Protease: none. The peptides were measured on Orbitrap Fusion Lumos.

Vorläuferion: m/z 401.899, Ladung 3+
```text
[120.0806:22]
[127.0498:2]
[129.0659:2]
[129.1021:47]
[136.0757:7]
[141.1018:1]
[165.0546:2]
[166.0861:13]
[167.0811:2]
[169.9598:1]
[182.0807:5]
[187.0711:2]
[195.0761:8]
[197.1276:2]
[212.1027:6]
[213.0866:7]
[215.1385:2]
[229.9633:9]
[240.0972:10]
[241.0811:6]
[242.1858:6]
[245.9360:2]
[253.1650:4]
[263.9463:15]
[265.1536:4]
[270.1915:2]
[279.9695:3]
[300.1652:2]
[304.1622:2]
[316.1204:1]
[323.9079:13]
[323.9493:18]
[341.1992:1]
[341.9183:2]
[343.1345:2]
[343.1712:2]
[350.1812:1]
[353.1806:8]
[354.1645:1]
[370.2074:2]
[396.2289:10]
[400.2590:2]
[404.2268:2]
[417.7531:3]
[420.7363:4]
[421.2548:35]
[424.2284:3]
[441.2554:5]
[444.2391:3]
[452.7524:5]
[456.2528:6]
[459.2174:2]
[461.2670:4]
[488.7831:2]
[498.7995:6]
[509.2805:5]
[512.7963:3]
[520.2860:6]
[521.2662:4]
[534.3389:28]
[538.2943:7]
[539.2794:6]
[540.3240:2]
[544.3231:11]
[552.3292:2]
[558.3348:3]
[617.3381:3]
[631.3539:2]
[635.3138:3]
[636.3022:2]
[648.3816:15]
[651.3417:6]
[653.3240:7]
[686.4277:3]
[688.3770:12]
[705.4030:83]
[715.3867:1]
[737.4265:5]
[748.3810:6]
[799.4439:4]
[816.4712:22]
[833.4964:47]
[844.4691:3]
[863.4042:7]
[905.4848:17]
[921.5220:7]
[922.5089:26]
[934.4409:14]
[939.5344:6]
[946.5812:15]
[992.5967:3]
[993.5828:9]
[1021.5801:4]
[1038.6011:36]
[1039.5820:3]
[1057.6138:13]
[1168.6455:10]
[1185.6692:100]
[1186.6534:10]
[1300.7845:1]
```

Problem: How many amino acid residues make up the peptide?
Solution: It has 10 residues.

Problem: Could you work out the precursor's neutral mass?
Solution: The m/z less the proton mass (1.00728), all multiplied by 3, is 1202.675 Da.

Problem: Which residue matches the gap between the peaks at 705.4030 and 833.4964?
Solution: The gap amounts to 128.0934; the matching residue is lysine (K) at residue mass 128.0950.

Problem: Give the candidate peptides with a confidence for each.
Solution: QELKGNIRVF
Confidence: 99%
Runners-up: none in contention

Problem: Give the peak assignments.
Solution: 120.08 -> immonium F | 166.09 -> y1 | 240.10 -> b2-H2O | 241.08 -> b2-NH3 | 242.19 -> int(LK) | 265.15 -> y2 | 270.19 -> int(IR) | 300.17 -> int(KGN) | 353.18 -> b3-H2O | 354.16 -> b3-NH3 | 404.23 -> y3-NH3 | 421.25 -> y3 | 441.26 -> int(GNIR) | 461.27 -> b8-H2O 2+ | 534.34 -> y4 | 538.29 -> b5-H2O | 539.28 -> b5-NH3 | 631.35 -> y5-NH3 | 648.38 -> y5 | 653.32 -> b6-NH3 | 688.38 -> y6-NH3 | 705.40 -> y6 | 816.47 -> y7-NH3 | 833.50 -> y7 | 921.52 -> b8-H2O | 922.51 -> b8-NH3 | 939.53 -> b8 | 946.58 -> y8 | 1021.58 -> b9-NH3 | 1038.60 -> b9 | 1057.61 -> y9-H2O

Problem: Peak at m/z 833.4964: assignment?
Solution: m/z 833.4964 is assigned as y7, that is, the last 7 residues (KGNIRVF), charge 1+.

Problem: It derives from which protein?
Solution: Kinesin-like protein KIFC1 (KIFC1, Q9BW19), residues 305 to 314.

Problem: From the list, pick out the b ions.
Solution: b8 and b9.

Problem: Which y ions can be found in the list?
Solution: y1, y2, y3, y4, y5, y6, y7 and y8.